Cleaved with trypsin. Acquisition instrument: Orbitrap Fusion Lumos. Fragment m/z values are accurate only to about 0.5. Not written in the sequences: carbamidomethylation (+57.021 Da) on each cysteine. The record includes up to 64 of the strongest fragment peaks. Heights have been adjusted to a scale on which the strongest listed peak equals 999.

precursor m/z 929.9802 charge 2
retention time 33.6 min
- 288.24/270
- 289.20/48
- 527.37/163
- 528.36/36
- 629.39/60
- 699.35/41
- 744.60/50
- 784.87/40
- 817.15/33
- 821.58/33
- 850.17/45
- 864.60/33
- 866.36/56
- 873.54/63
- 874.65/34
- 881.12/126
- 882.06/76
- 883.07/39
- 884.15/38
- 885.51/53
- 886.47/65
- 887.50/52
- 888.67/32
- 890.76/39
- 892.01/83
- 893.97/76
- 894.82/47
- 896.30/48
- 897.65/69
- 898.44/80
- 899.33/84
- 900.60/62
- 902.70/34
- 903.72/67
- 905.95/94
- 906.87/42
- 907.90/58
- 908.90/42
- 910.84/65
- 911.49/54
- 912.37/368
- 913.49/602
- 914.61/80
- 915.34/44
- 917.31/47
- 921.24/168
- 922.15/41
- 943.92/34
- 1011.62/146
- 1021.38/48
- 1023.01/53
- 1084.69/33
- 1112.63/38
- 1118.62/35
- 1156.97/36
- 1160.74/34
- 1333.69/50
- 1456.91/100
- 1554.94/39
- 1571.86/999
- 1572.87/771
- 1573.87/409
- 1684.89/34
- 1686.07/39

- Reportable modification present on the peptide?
  No, none.

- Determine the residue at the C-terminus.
  Arginine, R.

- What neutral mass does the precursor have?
  The calculation (m/z − 1.00728) × 2 returns 1857.946 Da.

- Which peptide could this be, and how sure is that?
  LLQSEESSSRLPEDIR
Confidence: 99%
Close rivals: none

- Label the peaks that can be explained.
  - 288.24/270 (y2)
- 289.20/48 (?)
- 527.37/163 (?)
- 528.36/36 (?)
- 629.39/60 (y5)
- 699.35/41 (?)
- 744.60/50 (?)
- 784.87/40 (?)
- 817.15/33 (y14++)
- 821.58/33 (?)
- 850.17/45 (?)
- 864.60/33 (?)
- 866.36/56 (?)
- 873.54/63 (y15++)
- 874.65/34 (?)
- 881.12/126 (?)
- 882.06/76 (?)
- 883.07/39 (?)
- 884.15/38 (?)
- 885.51/53 (?)
- 886.47/65 (?)
- 887.50/52 (?)
- 888.67/32 (?)
- 890.76/39 (?)
- 892.01/83 (?)
- 893.97/76 (?)
- 894.82/47 (?)
- 896.30/48 (?)
- 897.65/69 (?)
- 898.44/80 (y7)
- 899.33/84 (?)
- 900.60/62 (?)
- 902.70/34 (?)
- 903.72/67 (?)
- 905.95/94 (?)
- 906.87/42 (?)
- 907.90/58 (?)
- 908.90/42 (?)
- 910.84/65 (?)
- 911.49/54 (?)
- 912.37/368 (?)
- 913.49/602 (?)
- 914.61/80 (?)
- 915.34/44 (?)
- 917.31/47 (?)
- 921.24/168 (precursor-H2O++)
- 922.15/41 (?)
- 943.92/34 (?)
- 1011.62/146 (?)
- 1021.38/48 (?)
- 1023.01/53 (?)
- 1084.69/33 (?)
- 1112.63/38 (?)
- 1118.62/35 (?)
- 1156.97/36 (?)
- 1160.74/34 (?)
- 1333.69/50 (?)
- 1456.91/100 (b13)
- 1554.94/39 (?)
- 1571.86/999 (b14)
- 1572.87/771 (b14 13C)
- 1573.87/409 (?)
- 1684.89/34 (b15)
- 1686.07/39 (b15 13C)

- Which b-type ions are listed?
  b13, b14 and b15.